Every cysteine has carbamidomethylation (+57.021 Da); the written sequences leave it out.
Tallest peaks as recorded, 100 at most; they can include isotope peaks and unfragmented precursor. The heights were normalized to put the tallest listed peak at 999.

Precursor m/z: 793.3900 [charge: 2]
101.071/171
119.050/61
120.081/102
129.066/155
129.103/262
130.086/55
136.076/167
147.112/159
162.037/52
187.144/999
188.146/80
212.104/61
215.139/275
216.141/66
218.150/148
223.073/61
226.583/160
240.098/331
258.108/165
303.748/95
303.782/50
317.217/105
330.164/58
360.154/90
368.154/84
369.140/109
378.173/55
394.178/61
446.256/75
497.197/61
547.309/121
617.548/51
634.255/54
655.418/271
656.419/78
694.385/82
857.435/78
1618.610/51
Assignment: TLEQQEYFTEVAK
How sure: 0.99
Modifications: none; Chemical formula: C71H108N16O25; Monoisotopic mass: 1584.7672 Da; Explained intensity: 68%; Bond coverage: 8 of 12; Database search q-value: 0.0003; Source protein: Ankyrin (Ank, Q24241); Species: Drosophila melanogaster; Neutral mass: 1584.765 Da; Order not fixed by the main ion series: T1-L2, E3-E6
Peak identities:
- 147.112: y1
- 218.150: y2
- 317.217: y3
- 446.256: y4
- 547.309: y5
- 694.385: y6
- 857.435: y7
- 215.139: b2
- 129.103: y1-18
- 130.086: y1-17
- 187.144: a2
- 240.098: internal EQ-18
- 258.108: internal EQ
- 330.164: internal TEV
- 101.071: immonium Q
- 120.081: immonium F
- 136.076: immonium Y
- 188.146: a2+i
- 216.141: b2+i

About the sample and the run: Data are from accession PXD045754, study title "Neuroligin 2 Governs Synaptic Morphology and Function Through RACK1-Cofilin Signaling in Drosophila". The material is from Drosophila melanogaster. Experimental condition: extract: affinity pull-down. Digestion: trypsin. Spectra from Q Exactive, fragmentation method HCD.